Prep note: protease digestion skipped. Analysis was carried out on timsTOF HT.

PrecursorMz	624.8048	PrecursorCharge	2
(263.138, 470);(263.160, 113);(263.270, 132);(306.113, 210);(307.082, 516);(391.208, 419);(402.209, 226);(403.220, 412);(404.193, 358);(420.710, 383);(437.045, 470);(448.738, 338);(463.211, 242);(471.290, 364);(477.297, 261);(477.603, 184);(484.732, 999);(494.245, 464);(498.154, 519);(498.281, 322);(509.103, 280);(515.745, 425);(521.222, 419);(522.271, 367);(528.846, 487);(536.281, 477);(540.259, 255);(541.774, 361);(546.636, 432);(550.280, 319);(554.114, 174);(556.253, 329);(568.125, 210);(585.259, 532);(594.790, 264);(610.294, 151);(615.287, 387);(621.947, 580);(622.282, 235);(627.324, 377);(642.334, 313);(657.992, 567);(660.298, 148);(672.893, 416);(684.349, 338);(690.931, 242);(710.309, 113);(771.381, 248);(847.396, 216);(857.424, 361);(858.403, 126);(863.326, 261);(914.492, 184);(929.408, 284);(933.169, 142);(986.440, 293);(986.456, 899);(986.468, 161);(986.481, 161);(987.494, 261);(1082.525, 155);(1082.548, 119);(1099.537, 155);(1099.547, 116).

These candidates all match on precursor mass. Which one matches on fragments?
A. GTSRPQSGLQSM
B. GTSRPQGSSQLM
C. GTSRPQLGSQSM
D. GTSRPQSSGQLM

The peptide is GTSRPQGSSQLM (B).

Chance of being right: 99%
Identified fragments:
- y2, 263.138
- y3, 391.208
- b4, 402.209
- b10-H2O 2+, 484.732
- b11-NH3 2+, 541.774
- b11 2+, 550.280
- b6-NH3, 610.294
- y6, 622.282
- b6, 627.324
- b7, 684.349
- b8, 771.381
- y8, 847.396
- b9, 858.403
- b10, 986.468
- b11-NH3, 1082.525
- b11, 1099.547